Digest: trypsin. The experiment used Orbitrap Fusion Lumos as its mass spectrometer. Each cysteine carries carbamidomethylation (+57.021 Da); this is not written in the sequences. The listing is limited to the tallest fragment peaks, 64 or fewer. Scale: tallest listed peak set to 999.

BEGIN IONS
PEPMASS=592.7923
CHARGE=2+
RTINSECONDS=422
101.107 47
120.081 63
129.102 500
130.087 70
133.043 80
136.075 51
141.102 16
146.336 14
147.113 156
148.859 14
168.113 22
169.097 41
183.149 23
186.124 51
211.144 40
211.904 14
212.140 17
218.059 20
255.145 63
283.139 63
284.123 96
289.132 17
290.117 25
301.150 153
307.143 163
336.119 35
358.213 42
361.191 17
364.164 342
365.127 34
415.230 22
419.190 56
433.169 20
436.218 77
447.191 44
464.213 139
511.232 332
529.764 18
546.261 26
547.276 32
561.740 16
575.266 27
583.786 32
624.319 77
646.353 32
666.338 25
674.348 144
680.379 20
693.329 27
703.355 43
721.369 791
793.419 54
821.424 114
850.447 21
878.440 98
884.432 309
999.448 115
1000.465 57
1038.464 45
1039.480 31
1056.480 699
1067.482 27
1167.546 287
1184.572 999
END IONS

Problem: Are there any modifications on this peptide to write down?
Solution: None to report.

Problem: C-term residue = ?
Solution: K = lysine.

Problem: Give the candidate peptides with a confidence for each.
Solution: KGDYPLFGCK
Certainty: secure

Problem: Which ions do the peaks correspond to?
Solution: 101.107 (a1), 120.081 (imm F), 129.102 (y1-H2O), 130.087 (y1-NH3), 133.043 (imm C(cam)), 136.075 (imm Y), 147.113 (y1), 168.113 (b2-H2O), 169.097 (b2-NH3), 183.149 (int PL-CO), 186.124 (b2), 211.144 (int PL), 218.059 (int GC), 283.139 (b3-H2O), 284.123 (b3-NH3), 289.132 (y2-H2O), 290.117 (y2-NH3), 301.150 (b3), 307.143 (y2), 336.119 (int GDY), 358.213 (int PLF), 361.191 (y6^2), 364.164 (y3), 365.127 (int FGC), 415.230 (int PLFG), 433.169 (int GDYP), 436.218 (a4), 447.191 (b4-NH3), 464.213 (b4), 511.232 (y4), 575.266 (int PLFGC), 583.786 (parent-H2O^2), 624.319 (y5), 646.353 (a6), 674.348 (b6), 721.369 (y6), 793.419 (a7), 821.424 (b7), 850.447 (a8), 878.440 (b8), 884.432 (y7), 1038.464 (b9), 1056.480 (y9), 1184.572 (parent)

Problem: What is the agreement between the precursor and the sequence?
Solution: Since the calculated m/z is 592.7921, the error works out to +0.4 ppm.